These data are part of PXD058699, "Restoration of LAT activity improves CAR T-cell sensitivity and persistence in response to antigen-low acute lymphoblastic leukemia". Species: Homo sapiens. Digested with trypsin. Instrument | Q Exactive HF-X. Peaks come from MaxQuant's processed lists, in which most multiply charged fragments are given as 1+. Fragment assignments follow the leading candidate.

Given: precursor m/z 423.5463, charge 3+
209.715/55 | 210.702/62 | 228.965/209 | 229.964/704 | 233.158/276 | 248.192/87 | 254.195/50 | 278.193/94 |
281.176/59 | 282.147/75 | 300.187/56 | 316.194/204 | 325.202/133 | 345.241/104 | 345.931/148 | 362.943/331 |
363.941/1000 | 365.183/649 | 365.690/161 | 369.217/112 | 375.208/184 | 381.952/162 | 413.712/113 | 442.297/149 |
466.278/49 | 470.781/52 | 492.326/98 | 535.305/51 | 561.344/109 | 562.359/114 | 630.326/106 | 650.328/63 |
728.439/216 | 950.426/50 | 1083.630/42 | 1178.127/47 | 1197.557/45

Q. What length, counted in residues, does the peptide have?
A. It has 10 residues.

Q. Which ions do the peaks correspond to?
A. 248.192 -> y2, 345.241 -> y3, 442.297 -> y4, 282.147 -> b4²⁺, 233.158 -> b4-H3PO4²⁺, 562.359 -> b5-H3PO4, 365.183 -> b6-H3PO4²⁺, 413.712 -> b7-H3PO4²⁺

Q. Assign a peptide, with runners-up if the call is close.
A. R(+6.02)R(+6.02)AS(+79.97)PS(+79.97)PPPK(+4.03)
Confidence: 99%